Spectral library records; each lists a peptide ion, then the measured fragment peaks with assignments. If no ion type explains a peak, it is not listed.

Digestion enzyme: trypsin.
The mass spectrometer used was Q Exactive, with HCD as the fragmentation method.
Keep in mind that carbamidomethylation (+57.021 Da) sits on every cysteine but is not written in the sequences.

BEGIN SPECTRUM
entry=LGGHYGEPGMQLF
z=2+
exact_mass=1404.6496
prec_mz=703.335
M/Z                RelativeIntensity  ion
--------------------------------------------------------
279.17             264                y2
337.20             270                a4
365.19             139                b4
414.18             517                int(PGMQ)
415.17             145                int(GGHY)
500.26             267                a5
528.26             304                b5
585.28             209                b6
686.33             296                a7
714.32             1000               b7
850.38             227                b9-H2O
868.40             896                b9
999.44             403                b10
1127.50            138                b11
END SPECTRUM
Estimated confidence: 99%

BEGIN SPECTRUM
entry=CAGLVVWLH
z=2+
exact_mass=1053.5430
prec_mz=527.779
M/Z                RelativeIntensity  ion
--------------------------------------------------------
204.08             1000               a2
232.08             349                b2
242.15             106                int(AGL)
251.15             204                y2-H2O
269.16             451                y2
270.18             299                int(GLV)
289.10             798                b3
341.22             59                 int(AGLV)
369.25             161                int(GLVV)
374.18             92                 a4
385.23             125                int(VVW)
402.18             49                 b4
455.24             232                y3
483.24             46                 b5-H2O
554.31             167                y4
END SPECTRUM
Estimated confidence: 99%